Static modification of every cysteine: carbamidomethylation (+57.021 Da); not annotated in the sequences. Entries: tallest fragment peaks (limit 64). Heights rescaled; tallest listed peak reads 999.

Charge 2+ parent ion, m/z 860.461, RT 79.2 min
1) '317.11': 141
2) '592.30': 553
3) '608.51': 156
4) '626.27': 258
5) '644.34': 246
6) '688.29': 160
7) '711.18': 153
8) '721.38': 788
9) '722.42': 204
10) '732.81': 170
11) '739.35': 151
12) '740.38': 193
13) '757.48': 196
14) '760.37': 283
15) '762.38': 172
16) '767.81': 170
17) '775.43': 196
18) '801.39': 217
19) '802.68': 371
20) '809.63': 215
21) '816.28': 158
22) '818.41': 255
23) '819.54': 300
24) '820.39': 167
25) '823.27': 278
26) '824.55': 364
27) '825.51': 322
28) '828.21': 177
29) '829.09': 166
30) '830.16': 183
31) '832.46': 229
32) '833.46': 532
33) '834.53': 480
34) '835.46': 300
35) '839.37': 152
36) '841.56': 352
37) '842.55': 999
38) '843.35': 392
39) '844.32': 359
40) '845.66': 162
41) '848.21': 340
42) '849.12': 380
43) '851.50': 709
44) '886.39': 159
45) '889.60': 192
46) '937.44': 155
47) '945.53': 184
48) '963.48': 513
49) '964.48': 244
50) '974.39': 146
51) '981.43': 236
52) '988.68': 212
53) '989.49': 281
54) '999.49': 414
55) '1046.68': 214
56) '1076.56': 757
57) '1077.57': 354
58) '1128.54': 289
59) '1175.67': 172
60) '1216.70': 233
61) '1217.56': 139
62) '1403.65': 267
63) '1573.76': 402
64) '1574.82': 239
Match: SLQDTVLELEFQGIK [firm, 99%]
Elemental formula: C77H126N18O26 | Calculated mass: 1718.9091 Da | Explained intensity: 42% | Cleavages seen: 9 of 14 | Termini: one end was not made by the enzyme
Assigned peaks: 317.11 (y3+), 592.30 (y5+), 626.27 (b6-H2O+), 644.34 (b6+), 721.38 (y6+), 722.42 (y6+ 13C), 739.35 (b7-H2O+), 740.38 (b7-NH3+), 757.48 (b7+), 760.37 (y13++), 851.50 (parent-H2O++), 886.39 (b8+), 963.48 (y8+), 964.48 (y8+ 13C), 981.43 (b9-H2O+), 999.49 (b9+), 1076.56 (y9+), 1077.57 (y9+ 13C), 1128.54 (b10+), 1175.67 (y10+), 1403.65 (b12+), 1573.76 (b14+), 1574.82 (b14+ 13C)

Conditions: Proteolysis: trypsin. Peptide fragmentation: CID. MS2 resolution: low (0.5 m/z tolerance).